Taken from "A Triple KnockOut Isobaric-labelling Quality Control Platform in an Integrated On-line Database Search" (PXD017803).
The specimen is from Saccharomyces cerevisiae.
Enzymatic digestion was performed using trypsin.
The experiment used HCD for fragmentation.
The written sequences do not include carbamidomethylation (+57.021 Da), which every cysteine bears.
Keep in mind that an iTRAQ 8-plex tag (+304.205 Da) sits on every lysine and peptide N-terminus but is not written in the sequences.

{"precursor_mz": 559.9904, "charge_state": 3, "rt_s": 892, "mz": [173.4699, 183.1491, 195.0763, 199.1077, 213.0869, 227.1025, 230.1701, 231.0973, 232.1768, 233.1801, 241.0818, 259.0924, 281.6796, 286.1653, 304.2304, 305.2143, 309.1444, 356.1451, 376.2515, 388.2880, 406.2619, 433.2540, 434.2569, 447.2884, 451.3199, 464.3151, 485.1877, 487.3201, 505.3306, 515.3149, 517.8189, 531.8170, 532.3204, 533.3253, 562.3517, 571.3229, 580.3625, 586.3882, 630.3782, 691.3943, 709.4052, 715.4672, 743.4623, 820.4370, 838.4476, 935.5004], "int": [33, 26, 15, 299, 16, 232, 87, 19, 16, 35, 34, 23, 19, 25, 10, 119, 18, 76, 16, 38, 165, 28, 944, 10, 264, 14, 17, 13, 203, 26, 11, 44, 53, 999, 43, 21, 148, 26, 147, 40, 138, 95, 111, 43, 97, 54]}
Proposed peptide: EVPIPEEEK - 99%
Modifications: only the fixed ones; Elemental formula: C61[13C]14H124N16[15N]2O24; Calculated mass: 1676.9446 Da; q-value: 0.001; Residues whose order the peaks leave open: none
Fragment matches: 199.1077: int PE-CO, 227.1025: int PE, 231.0973: int EE-CO, 241.0818: int EE-H2O, 259.0924: int EE, 281.6796: y(2)-H2O++, 305.2143: cleaved tag, 356.1451: int PEE, 406.2619: a(1), 434.2569: b(1), 451.3199: y(1), 485.1877: int PEEE, 505.3306: a(2), 515.3149: b(2)-H2O, 533.3253: b(2), 562.3517: y(2)-H2O, 580.3625: y(2), 630.3782: b(3), 691.3943: y(3)-H2O, 709.4052: y(3), 715.4672: a(4), 743.4623: b(4), 820.4370: y(4)-H2O, 838.4476: y(4), 935.5004: y(5)